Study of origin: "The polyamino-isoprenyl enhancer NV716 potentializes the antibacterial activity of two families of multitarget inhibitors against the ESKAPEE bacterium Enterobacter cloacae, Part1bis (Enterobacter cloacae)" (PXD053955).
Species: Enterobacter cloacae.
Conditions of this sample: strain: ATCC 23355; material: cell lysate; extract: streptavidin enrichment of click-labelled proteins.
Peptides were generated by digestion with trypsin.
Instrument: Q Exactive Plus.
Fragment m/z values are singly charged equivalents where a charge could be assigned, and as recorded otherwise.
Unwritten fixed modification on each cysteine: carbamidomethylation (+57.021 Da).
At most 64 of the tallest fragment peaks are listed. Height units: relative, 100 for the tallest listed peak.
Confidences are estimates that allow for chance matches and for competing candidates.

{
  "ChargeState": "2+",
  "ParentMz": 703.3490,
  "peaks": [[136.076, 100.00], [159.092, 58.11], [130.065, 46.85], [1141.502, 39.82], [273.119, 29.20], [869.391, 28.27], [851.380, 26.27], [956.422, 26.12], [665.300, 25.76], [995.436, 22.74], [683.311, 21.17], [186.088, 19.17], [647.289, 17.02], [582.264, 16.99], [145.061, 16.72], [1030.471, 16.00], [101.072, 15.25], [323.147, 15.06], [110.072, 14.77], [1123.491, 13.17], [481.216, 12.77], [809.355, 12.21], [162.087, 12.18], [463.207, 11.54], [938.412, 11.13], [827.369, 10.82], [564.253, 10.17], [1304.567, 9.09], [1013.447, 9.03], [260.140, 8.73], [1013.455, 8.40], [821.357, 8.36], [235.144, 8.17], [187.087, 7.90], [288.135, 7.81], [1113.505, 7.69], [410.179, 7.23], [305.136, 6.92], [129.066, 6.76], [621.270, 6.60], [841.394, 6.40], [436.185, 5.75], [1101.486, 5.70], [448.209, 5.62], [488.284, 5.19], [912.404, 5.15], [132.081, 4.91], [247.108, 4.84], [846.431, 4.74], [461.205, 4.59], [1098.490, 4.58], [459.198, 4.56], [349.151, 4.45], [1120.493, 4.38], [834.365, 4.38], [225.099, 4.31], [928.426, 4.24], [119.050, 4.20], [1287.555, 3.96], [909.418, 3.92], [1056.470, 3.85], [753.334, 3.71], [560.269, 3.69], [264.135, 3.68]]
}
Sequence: SSQSAVLVDASGER
Probability: 0.60
Measured neutral mass: 1404.683 Da
Interpreted peaks: 448.209 [y4]; 846.431 [y8]; 461.205 [b5]; 560.269 [b6]; 101.072 [Imm-Q]